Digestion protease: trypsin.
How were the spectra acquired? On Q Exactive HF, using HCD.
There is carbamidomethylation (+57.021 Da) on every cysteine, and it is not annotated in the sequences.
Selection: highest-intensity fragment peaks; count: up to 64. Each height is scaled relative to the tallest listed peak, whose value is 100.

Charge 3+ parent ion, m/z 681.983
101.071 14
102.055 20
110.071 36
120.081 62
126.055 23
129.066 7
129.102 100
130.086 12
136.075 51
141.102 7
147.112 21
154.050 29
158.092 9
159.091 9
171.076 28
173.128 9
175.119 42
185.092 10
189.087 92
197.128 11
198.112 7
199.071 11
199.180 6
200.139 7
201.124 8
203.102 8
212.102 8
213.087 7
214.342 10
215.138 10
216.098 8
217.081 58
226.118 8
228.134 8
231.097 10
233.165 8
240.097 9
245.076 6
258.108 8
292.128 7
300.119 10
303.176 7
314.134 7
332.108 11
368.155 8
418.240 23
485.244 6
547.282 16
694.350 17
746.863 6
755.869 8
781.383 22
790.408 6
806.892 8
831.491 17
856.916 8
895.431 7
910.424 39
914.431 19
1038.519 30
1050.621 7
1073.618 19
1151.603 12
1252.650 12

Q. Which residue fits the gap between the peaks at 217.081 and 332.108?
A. The observed gap, 115.027, agrees with the residue mass of aspartate (D), 115.027.

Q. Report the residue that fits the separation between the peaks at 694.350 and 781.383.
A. The spacing comes out at 87.033. That corresponds to serine (S), residue mass 87.032.

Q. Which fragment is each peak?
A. 175.119 y1 +R, 418.240 y4 +GSV, 547.282 y5 +E, 694.350 y6 +F, 781.383 y7 +S, 910.424 y8 +E, 1038.519 y9 +K, 1151.603 y10 +L, 1252.650 y11 +T, 755.869 y13^2+ +EE, 856.916 y15^2+ +TT, 914.431 y16^2+ +D, 217.081 b2 +SE, 332.108 b3 +D, 158.092 y1-17, 746.863 y13-18^2+, 199.071 b2-18, 189.087 a2, 185.092 internal TT-18, 197.128 internal TL-18, 203.102 internal TT, 213.087 internal TE-18, 215.138 internal TL, 231.097 internal TE, 245.076 internal ED, 102.055 immonium E, 120.081 immonium F

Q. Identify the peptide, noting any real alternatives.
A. SEDTTEETLKESFEGSVR, probability 99%

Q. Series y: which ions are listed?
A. y1, y4, y5, y6, y7, y8, y9, y10, y11, y13, y15 and y16.

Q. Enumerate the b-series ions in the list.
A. b2 and b3.

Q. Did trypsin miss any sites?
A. 1: after K10.

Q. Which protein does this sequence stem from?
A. Nucleolin (Ncl, P09405), residues 577 to 594.